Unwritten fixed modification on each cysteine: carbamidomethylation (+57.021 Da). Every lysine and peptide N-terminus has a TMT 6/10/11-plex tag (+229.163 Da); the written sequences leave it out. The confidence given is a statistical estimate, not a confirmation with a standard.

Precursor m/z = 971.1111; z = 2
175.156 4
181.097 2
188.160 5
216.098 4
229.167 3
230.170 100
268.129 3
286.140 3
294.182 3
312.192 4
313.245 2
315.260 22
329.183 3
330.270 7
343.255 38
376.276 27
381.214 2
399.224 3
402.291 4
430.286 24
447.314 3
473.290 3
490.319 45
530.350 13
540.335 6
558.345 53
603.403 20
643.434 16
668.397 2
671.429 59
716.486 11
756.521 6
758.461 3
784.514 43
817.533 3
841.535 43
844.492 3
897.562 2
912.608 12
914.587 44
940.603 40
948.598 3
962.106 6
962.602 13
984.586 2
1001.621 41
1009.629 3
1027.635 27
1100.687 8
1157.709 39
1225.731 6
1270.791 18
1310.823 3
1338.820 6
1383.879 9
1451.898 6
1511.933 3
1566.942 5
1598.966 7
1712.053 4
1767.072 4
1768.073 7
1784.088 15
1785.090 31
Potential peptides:
* LSQLLGVSPTLINK | 99%
Molecular formula: C83[13C]8H159N19[15N]2O24
Monoisotopic mass: 1940.2076 Da
Share of listed intensity explained: 89%
Bonds covered: 13 of 13
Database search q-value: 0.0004
Protein: Transcriptional regulator, XRE family (Synpcc7942_0077, Q31S60)
Location: 48-61
Observed mass: 1940.208 Da
Stretches of unproven order: none
Marked peaks: internal SQ (216.098), intact tag (230.170), internal SPT-H2O (268.129), internal SPT (286.140), internal PTL-H2O (294.182), internal PTL (312.192), a(1) (315.260), internal SQL (329.183), b(1) (343.255), y(1) (376.276), internal SPTL (399.224), a(2) (402.291), b(2) (430.286), y(2)-NH3 (473.290), y(2) (490.319), a(3) (530.350), b(3)-H2O (540.335), b(3) (558.345), y(3) (603.403), a(4) (643.434), b(4) (671.429), y(4) (716.486), a(5) (756.521), b(5) (784.514), y(5) (817.533), b(6) (841.535), y(6)-NH3 (897.562), a(7) (912.608), y(6) (914.587), b(7) (940.603), precursor-H2O++ (962.106), precursor-NH3++ (962.602), y(7)-NH3 (984.586), y(7) (1001.621), b(8)-H2O (1009.629), b(8) (1027.635), y(8) (1100.687), y(9) (1157.709), b(10) (1225.731), y(10) (1270.791), a(11) (1310.823), b(11) (1338.820), y(11) (1383.879), b(12) (1451.898), y(12) (1511.933), y(13) (1598.966)

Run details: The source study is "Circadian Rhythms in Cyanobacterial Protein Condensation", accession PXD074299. The sample comes from Synechococcus elongatus PCC 7942 = FACHB-805. The study asks how the circadian clock controls glycogen metabolism in the cyanobacterium Synechococcus elongatus PCC 7942, focusing on rhythmic condensation of glycogen synthase GlgA. Cells collected at dawn and dusk were separated into insoluble pellet and soluble supernatant fractions, and their proteomes were compared by TMT-labelled quantitative proteomics. The sample: strain: PCC 7942; time: dusk; extract: soluble supernatant fraction. Enzymatic digestion was performed using trypsin. Run on Orbitrap Fusion Lumos, fragmented with HCD.